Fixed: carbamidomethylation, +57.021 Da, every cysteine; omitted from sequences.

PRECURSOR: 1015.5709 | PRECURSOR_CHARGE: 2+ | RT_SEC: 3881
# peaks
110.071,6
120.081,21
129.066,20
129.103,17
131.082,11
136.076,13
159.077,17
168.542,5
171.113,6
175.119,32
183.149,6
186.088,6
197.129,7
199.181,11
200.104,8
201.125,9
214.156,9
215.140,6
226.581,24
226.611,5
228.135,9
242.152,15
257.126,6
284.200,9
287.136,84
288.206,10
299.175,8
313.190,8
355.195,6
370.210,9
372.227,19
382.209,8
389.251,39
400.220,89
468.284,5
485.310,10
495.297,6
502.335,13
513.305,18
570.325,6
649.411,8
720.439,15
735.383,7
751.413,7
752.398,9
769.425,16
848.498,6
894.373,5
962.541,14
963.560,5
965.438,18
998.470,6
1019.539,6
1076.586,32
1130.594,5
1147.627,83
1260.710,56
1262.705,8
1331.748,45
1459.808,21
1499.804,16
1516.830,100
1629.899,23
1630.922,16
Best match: SAQLIGQAIANNQAFITLR isolated at M+1
Confidence in the match: 0.90
Calculated mass: 2028.1116 Da
Neutral mass: 2029.127 Da (M+1 peak)
Annotation: 1516.83 = y14, 400.22 = b4, 287.14 = b3, 1147.63 = y10, 1260.71 = y11, 1331.75 = y12, 389.25 = y3, 1076.59 = y9, 175.12 = y1, 1629.90 = y15, 120.08 = immonium F, 1459.81 = y13, 372.23 = y3-17, 513.31 = b5, 159.08 = b2, 769.43 = b8, 1499.80 = y14-17, 720.44 = y6, 242.15 = int. QL, 962.54 = y8, 502.34 = y4, 131.08 = a2, 288.21 = y2, 485.31 = y4-17, 752.40 = b8-17, 214.16 = int. QL-28, 284.20 = int. LIG, 370.21 = int. IGQA, 313.19 = int. AQL, 382.21 = b4-18, 200.10 = int. AQ, 649.41 = y5, 751.41 = b8-18, 197.13 = int. IT-18, 186.09 = int. GQ, 570.33 = b6, 171.11 = int. IG, 257.13 = int. GQA, 215.14 = int. IT, 495.30 = b5-18, 848.50 = y7, 1130.59 = y10-17

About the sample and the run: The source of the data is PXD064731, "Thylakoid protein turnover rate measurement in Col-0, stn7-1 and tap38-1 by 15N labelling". The sample was taken from Arabidopsis thaliana. Conditions of this sample: strain: Col-0; genotype: wild type; treatment: 15N metabolic labelling. Protease: trypsin. Setup: Orbitrap Exploris 240, HCD.